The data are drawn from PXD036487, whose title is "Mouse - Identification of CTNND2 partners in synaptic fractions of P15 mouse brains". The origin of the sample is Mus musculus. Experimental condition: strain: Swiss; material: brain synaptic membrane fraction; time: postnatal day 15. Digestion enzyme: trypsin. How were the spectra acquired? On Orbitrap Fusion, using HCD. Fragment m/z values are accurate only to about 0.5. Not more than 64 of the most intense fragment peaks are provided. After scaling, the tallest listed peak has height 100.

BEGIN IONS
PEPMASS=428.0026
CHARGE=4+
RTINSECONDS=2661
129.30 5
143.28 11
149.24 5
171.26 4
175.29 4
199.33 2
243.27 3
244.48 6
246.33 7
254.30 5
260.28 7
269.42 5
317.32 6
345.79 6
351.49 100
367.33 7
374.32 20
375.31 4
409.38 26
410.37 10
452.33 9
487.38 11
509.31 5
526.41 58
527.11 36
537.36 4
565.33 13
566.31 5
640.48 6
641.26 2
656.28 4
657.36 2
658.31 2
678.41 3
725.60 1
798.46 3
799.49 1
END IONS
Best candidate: MQGILDPRPTIIKAR
Match confidence: confident
Modified residues: none | Chemical formula: C75H133N23O20S | Calculated mass: 1707.9818 Da | Error: -0.3 ppm | Neutral mass: 1707.981 Da
Labelled peaks:
175.29 → y1+
246.33 → y2+
374.32 → y3+
487.38 → y4+
244.48 → y4++
260.28 → b2+
317.32 → b3+
243.27 → b2-NH3+
351.49 → y9+++ or y6++
526.41 → y9++ or b5-NH3+
375.31 → y3+ iso1